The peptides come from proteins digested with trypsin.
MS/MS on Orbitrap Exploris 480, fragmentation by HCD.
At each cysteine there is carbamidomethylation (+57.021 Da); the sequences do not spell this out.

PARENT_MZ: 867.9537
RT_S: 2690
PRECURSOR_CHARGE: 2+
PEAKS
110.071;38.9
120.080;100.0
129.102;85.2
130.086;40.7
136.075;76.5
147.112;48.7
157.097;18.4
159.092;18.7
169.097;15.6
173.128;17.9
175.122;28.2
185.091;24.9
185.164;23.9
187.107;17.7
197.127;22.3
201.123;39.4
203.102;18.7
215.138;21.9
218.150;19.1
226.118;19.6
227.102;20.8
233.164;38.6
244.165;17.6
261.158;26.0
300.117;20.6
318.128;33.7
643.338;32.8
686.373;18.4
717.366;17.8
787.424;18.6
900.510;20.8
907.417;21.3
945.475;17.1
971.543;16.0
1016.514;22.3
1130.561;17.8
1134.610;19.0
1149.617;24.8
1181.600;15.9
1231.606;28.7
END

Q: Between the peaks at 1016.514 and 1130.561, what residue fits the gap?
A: Gap of 114.047 observed, consistent with residue mass 114.043 for asparagine (N).

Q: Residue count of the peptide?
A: Peptide length = 17 residues.

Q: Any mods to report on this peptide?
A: None.

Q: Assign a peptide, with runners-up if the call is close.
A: LFGSVTNADIAEAIDAK (confidence 99%)

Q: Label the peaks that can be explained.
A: 120.080 = immonium F; 129.102 = y1-H2O; 130.086 = y1-NH3; 147.112 = y1; 201.123 = y2-NH3; 218.150 = y2; 233.164 = a2; 261.158 = b2; 717.366 = y7; 945.475 = y9; 1016.514 = y10; 1130.561 = y11; 1231.606 = y12

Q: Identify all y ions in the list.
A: y1, y2, y7, y9, y10, y11 and y12.

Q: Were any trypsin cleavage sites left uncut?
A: Zero missed sites.